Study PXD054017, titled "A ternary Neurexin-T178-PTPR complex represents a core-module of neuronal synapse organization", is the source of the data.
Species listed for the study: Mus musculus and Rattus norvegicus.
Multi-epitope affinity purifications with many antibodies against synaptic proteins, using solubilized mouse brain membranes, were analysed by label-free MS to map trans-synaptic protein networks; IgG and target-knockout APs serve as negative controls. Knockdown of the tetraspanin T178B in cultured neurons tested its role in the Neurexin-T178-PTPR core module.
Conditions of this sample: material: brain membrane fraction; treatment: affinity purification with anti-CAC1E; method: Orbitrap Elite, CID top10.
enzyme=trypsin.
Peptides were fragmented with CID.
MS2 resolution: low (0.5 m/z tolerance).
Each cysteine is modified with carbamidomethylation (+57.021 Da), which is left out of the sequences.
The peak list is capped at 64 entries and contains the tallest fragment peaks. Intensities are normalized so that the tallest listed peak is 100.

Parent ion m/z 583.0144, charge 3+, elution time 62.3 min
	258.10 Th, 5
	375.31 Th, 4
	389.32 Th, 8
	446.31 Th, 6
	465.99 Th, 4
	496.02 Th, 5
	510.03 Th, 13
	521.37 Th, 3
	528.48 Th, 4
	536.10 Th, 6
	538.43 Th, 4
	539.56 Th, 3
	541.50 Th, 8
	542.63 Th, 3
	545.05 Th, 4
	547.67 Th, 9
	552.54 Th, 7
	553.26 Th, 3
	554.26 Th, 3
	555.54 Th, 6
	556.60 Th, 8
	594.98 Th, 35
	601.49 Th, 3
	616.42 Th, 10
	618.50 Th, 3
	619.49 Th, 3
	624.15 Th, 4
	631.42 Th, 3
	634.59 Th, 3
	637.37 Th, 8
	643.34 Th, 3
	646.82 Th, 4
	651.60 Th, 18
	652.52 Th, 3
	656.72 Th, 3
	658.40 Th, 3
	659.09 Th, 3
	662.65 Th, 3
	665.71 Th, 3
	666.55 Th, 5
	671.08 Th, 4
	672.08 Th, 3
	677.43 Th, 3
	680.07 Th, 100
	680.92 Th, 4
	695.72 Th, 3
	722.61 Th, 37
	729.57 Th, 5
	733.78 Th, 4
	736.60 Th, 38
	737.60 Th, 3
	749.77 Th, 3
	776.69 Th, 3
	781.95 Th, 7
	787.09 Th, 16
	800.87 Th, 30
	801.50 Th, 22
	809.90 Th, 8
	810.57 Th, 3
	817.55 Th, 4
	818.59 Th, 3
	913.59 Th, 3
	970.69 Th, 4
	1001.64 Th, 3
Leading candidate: (+27.99)-RPRPIEGLALGLGLEK
Probability: 0.80
Peak annotations: 389.32 (y3), 446.31 (y4), 616.42 (y6), 729.57 (y7), 913.59 (y9), 970.69 (y10), 510.03 (b9^2), 594.98 (b11^2), 651.60 (b12^2), 680.07 (b13^2), 736.60 (b14^2), 800.87 (b15^2), 631.42 (b5-NH3)